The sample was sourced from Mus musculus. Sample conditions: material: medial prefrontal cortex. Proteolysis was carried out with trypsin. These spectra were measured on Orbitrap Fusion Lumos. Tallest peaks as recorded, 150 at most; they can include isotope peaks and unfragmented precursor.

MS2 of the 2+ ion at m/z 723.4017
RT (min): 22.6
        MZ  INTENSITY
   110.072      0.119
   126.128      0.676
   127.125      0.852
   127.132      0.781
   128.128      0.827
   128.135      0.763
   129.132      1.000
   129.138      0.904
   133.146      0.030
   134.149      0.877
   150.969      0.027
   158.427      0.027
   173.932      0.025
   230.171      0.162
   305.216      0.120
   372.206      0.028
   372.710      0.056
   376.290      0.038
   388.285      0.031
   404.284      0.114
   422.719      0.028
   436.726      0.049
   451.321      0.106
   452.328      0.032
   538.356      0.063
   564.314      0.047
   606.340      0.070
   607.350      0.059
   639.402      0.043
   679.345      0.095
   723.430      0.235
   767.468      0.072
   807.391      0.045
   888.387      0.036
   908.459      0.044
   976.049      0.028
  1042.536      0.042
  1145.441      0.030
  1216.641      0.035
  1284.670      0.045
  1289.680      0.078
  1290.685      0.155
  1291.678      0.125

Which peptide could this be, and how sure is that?
[+304.2071]-VC[+57.0215]DQTSK[+304.2071]
Match confidence: high, 99%

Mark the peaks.
y1 at 451.321; y2 at 538.356; y3 at 639.402; y4 at 767.468; y6 at 1042.536; b1 at 404.284; b2 at 564.314; b3 at 679.345; b4 at 807.391; b5 at 908.459; a1 at 376.290; intact tag at 305.216; reporter at 126.128; reporter at 127.125; reporter at 127.132; reporter at 128.128; reporter at 128.135; reporter at 129.132; reporter at 129.138; reporter at 133.146; reporter at 134.149; y1 M+1 at 452.328

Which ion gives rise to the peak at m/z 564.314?
The peak at m/z 564.314 comes from b2, that is, the first 2 residues (VC), charge 1+.

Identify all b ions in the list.
b1, b2, b3, b4 and b5.

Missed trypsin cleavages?
Zero.